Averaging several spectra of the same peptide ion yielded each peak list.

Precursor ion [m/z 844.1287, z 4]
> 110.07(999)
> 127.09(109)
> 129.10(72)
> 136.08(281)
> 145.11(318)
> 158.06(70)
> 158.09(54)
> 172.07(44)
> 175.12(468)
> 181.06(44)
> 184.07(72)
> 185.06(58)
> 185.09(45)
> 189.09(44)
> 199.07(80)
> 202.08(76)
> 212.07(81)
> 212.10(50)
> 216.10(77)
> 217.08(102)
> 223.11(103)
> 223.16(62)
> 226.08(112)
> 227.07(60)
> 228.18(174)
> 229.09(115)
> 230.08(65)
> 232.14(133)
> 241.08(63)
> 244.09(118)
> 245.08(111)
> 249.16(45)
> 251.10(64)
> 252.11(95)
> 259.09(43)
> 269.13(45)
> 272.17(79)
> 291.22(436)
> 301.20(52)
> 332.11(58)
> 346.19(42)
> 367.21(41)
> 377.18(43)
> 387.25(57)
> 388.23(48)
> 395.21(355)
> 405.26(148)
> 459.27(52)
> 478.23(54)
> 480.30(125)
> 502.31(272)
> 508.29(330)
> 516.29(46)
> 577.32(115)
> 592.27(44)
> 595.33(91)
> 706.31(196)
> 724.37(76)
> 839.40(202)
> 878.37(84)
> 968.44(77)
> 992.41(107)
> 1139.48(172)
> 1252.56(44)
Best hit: [+144.1021]-SYISEDENEEEENK[+144.1021]HIFNGDNNTSDR
Match confidence: firm
Mods: an iTRAQ 4-plex tag on the N-terminus and an iTRAQ 4-plex tag on K14
Molecular formula: C133[13C]6H209N39[15N]2O57
Monoisotopic mass: 3372.4858 Da
Intensity explained: 71%
Peak labels: {"175.12": "y(1)", "377.18": "y(3)", "478.23": "y(4)", "592.27": "y(5)", "706.31": "y(6)", "878.37": "y(8)", "992.41": "y(9)", "1139.48": "y(10)", "1252.56": "y(11)", "232.14": "b(1)", "395.21": "b(2)", "508.29": "b(3)", "595.33": "b(4)", "724.37": "b(5)", "839.40": "b(6)", "968.44": "b(7)", "158.09": "y(1)-17", "577.32": "b(4)-18", "367.21": "a(2)", "480.30": "a(3)", "172.07": "int(NG)", "189.09": "int(TS)", "199.07": "int(SE-18)", "202.08": "int(DN-28)", "216.10": "int(NT)", "217.08": "int(SE)", "226.08": "int(EN-18)", "227.07": "int(ED-18)", "229.09": "int(NN)", "230.08": "int(DN)", "241.08": "int(EE-18)", "244.09": "int(EN)", "245.08": "int(ED)", "259.09": "int(EE)", "332.11": "int(SED)", "387.25": "int(NK[+144.1021])", "516.29": "int(ENK[+144.1021])", "110.07": "imm H", "136.08": "imm Y", "145.11": "cleaved tag"}

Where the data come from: Origin (species): Plasmodium falciparum. Fragmented by HCD.